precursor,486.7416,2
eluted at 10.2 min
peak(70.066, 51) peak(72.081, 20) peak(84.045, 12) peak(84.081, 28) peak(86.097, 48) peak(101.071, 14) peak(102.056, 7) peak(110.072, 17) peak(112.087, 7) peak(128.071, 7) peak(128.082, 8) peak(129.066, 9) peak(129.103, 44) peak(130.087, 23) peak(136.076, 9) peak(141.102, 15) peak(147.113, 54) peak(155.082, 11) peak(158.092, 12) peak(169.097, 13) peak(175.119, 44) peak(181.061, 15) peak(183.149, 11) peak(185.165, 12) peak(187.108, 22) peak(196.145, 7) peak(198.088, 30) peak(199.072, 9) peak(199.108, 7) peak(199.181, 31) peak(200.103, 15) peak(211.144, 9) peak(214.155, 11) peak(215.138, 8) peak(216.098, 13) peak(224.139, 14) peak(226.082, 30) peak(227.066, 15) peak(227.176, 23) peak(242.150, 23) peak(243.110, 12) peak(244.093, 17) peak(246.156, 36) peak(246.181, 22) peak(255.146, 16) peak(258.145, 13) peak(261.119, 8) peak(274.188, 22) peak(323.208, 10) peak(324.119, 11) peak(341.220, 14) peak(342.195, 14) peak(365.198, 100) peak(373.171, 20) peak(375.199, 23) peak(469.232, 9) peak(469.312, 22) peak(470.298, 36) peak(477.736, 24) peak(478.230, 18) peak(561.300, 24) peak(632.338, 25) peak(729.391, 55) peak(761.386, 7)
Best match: QDPAK[+58.0055]EAR (moderate)
Ions assigned: 175.119 (y1), 246.156 (y2), 375.199 (y3), 561.300 (y4), 632.338 (y5), 729.391 (y6), 365.198 (y6^2), 244.093 (b2), 158.092 (y1-NH3), 226.082 (b2-H2O), 227.066 (b2-NH3), 324.119 (b3-NH3), 101.071 (a1), 216.098 (a2), 477.736 (precursor-H2O^2), 478.230 (precursor-NH3^2), 70.066 (immonium P), 84.045 (immonium E-H2O), 102.056 (immonium E), 112.087 (immonium R-NH3)

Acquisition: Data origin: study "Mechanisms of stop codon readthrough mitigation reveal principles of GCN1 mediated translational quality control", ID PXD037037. Species listed for the study: Caenorhabditis elegans and Homo sapiens. Enzymatic digestion was performed using trypsin. Note that the data were acquired on Q Exactive HF with HCD fragmentation.